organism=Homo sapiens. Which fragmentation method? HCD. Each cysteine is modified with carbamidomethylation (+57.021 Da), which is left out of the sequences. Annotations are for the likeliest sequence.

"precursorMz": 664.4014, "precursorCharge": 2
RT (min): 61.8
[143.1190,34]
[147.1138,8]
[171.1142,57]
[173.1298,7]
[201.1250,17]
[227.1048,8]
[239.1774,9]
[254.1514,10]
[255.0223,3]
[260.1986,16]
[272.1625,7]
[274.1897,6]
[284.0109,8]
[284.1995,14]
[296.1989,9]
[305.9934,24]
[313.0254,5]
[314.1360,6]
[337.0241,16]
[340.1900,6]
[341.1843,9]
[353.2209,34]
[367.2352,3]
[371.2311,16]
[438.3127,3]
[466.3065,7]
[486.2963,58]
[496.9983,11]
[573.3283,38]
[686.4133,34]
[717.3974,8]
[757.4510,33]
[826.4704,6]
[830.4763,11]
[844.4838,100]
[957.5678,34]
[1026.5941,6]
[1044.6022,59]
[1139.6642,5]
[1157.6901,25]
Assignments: {"844.4838": "y8", "1044.6022": "y10", "486.2963": "y4", "171.1142": "b2", "573.3283": "y5", "143.1190": "a2", "957.5678": "y9", "353.2209": "b4-H2O", "686.4133": "y6", "757.4510": "y7", "1157.6901": "y11", "201.1250": "int. LS", "260.1986": "y2", "371.2311": "b4", "284.1995": "b3", "254.1514": "int. LSA-H2O", "227.1048": "int. PE", "147.1138": "y1", "272.1625": "int. LSA", "173.1298": "int. LS-CO", "466.3065": "b5-H2O", "340.1900": "int. PEI", "826.4704": "y8-H2O", "314.1360": "int. SPE", "1026.5941": "y10-H2O"}
Rank 1: AVLSLSALSPEIK - 99%
Mods: none
Calculated mass: 1326.7759 Da
Protein: Neuronal acetylcholine receptor subunit alpha-3 (CHRNA3, P32297)
Location: 430-442
Species: Homo sapiens
Neutral mass: 1326.788 Da
Order not fixed by the main ion series: A1-V2, P10-E11